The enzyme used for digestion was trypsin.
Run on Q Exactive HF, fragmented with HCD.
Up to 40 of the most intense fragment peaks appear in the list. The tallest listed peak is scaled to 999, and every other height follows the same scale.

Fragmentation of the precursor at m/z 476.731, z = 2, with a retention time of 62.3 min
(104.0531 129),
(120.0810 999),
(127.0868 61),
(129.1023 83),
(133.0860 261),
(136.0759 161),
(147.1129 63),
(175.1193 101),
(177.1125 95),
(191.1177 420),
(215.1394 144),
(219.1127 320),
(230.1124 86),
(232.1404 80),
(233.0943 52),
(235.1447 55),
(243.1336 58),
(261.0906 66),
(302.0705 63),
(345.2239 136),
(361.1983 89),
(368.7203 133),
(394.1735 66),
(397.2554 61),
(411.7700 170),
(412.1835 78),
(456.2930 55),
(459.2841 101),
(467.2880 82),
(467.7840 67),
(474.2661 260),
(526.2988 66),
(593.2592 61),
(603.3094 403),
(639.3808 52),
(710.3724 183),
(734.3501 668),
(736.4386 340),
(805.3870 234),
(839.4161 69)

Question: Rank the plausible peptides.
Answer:
  FAMEEIGR (confidence 0.99)

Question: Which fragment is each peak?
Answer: 175.1193 is y(1) | 232.1404 is y(2) | 345.2239 is y(3) | 474.2661 is y(4) | 603.3094 is y(5) | 734.3501 is y(6) | 805.3870 is y(7) | 219.1127 is b(2) | 191.1177 is a(2) | 215.1394 is internal EI-28 | 233.0943 is internal ME-28 | 243.1336 is internal EI | 261.0906 is internal ME | 104.0531 is Imm-M | 120.0810 is Imm-F

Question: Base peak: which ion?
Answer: It is Imm-F at m/z 120.0810: the immonium ion of phenylalanine.

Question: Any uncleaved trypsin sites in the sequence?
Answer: No, none.

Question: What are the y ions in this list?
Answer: y1, y2, y3, y4, y5, y6 and y7.

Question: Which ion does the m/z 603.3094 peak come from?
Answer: Ion y(5) is the peak at m/z 603.3094: the last 5 residues (EEIGR), charge 1+.